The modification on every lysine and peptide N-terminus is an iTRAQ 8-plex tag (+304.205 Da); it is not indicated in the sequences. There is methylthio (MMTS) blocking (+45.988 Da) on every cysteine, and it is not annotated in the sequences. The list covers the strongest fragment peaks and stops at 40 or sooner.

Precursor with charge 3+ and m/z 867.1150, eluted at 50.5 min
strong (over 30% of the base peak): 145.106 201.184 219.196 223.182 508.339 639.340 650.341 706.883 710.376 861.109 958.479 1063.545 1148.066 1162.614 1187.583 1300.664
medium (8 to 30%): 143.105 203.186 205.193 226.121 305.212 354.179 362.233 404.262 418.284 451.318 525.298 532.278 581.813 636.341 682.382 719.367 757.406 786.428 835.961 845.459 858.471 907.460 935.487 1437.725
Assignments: 451.32 y1+, 508.34 y2+, 786.43 y4+, 958.48 y6+, 1187.58 y8+, 1300.66 y9+, 1437.73 y10+, 719.37 y10++, 362.23 b1+, 525.30 b2+, 639.34 b3+, 710.38 b4+, 935.49 b6+, 1063.55 b7+, 1162.61 b8+, 650.34 b9++, 706.88 b10++, 757.41 b11++, 907.46 b14++, 682.38 a4+, 861.11 prec-H2O+++, 354.18 int PQQ, 305.21 cleaved tag
Peptide call: GYNAPQQVHITQGDYDGK
ID confidence: 0.99
Modified residues: only the fixed ones
Chemical formula: C100[13C]14H175N31[15N]2O36
Calculated monoisotopic mass: 2598.3288 Da
Intensity explained: 67%
Observed mass: 2598.323 Da
Order taken from the database: P5-Q6, G13-D14, Y15-D16

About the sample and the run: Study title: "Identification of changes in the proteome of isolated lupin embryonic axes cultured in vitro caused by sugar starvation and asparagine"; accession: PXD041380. Species listed for the study: Lupinus albus and Lupinus mutabilis. The study asks how sugar starvation and asparagine feeding change the proteome of lupin embryonic axes, with a focus on lipid breakdown, peroxisomes and autophagy. Embryonic axes of white lupin and Andean lupin were isolated from imbibed seeds and cultured for 96 h in the dark on Heller medium with or without 60 mM sucrose, each with or without 35 mM asparagine. Proteins were compared by multiplexed iTRAQ labelling in three independent experiments. Recorded for this sample: material: embryonic axes; time: 96 h in vitro culture; medium: Heller medium. Protease for the digest: trypsin. Measurements were performed with Q Exactive as the instrument.